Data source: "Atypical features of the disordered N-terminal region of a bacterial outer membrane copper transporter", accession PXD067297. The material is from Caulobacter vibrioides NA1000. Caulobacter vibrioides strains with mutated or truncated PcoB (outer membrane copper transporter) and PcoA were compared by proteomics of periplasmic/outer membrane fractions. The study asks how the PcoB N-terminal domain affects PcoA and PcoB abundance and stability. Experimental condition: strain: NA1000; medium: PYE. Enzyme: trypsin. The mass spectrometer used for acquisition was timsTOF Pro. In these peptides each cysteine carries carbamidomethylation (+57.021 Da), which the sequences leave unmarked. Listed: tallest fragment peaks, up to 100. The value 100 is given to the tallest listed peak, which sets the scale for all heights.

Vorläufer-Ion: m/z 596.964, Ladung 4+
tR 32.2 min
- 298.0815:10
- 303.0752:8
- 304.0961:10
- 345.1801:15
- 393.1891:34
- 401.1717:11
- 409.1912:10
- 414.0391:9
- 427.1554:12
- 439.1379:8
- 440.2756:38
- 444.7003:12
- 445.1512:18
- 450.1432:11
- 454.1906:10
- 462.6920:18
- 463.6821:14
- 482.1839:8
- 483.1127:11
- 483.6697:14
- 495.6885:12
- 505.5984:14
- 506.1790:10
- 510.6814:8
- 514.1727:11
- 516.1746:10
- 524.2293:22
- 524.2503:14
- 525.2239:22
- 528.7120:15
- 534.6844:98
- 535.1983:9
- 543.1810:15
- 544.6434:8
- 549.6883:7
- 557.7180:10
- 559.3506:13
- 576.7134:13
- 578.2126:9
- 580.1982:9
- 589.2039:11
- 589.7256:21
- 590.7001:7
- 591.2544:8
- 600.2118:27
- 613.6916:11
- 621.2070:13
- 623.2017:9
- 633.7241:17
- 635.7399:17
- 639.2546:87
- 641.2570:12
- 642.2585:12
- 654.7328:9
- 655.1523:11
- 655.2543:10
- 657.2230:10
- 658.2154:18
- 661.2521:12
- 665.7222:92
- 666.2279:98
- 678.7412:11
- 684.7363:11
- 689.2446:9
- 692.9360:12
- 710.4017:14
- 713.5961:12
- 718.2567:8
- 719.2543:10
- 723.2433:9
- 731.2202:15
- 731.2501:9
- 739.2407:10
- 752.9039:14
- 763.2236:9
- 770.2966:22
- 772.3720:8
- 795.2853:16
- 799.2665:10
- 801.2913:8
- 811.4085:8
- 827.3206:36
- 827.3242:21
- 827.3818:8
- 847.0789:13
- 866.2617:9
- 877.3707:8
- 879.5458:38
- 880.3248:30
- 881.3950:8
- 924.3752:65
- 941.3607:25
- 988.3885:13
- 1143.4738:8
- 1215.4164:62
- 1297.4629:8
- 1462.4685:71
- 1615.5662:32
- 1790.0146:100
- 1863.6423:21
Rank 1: DMGMGNMHHGM(ox)DMPGMDMSMR, probability 45%; else DMGMGNMHHGMDM(ox)PGMDMSMR, probability 30%; else DMGMGNM(ox)HHGMDMPGMDMSMR, probability 10%; else DMGM(ox)GNMHHGMDMPGMDMSMR, probability 10%
The site of the modification is ambiguous.
Protein match: Multicopper oxidase PcoA (CCNA_01015, A0A0H3C598)
Residues: 361-381
Organism: Caulobacter vibrioides
Peak labels (best match): [(393.1891, "y3 +SMR"), (524.2293, "y4 +M"), (639.2546, "y5 +D"), (770.2966, "y6 +M"), (827.3206, "y7 +G"), (924.3752, "y8 +P"), (462.6920, "y8^2"), (713.5961, "y19^3"), (304.0961, "b3 +DMG"), (506.1790, "b9^2"), (534.6844, "b10^2 +G"), (1215.4164, "b11 +M(ox)"), (665.7222, "b12^2 +D"), (731.2501, "b13^2 +M"), (1615.5662, "b15 +PG"), (621.2070, "b17^3 +MD"), (576.7134, "y10-18^2"), (678.7412, "y12-18^2"), (657.2230, "b12-17^2"), (799.2665, "b15-18^2"), (666.2279, "b12^2 iso1")]